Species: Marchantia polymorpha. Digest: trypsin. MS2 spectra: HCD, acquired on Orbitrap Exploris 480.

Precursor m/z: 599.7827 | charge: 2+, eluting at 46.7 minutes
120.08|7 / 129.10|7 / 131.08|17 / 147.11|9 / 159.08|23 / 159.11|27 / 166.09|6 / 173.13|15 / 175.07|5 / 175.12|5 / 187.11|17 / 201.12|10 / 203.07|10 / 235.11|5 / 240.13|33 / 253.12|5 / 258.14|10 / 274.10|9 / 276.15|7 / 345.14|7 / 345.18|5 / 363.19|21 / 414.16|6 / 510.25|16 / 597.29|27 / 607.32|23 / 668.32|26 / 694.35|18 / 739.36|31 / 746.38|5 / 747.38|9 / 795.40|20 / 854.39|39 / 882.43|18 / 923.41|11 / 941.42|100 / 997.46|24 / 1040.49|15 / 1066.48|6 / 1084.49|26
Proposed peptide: ASVSDAASFSEK [very strong]
PTMs: none; Molecular formula: C50H79N13O21; Theoretical neutral mass: 1197.5513 Da; Precursor error: -0.4 ppm; Intensity explained: 71%; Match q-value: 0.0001
Labelled peaks: Imm-F 120.08 | y1-H2O+ 129.10 | a2+ 131.08 | y1+ 147.11 | b2+ 159.08 | internal-SV-CO 159.11 | internal-SD-CO 175.07 | internal-SV 187.11 | internal-SD 203.07 | internal-SF 235.11 | b3-H2O+ 240.13 | b3+ 258.14 | internal-SDA 274.10 | y2+ 276.15 | internal-SDAA 345.14 | b4+ 345.18 | y3+ 363.19 | y4+ 510.25 | y5+ 597.29 | y6+ 668.32 | y7+ 739.36 | y8+ 854.39 | b10+ 923.41 | y9+ 941.42 | y10+ 1040.49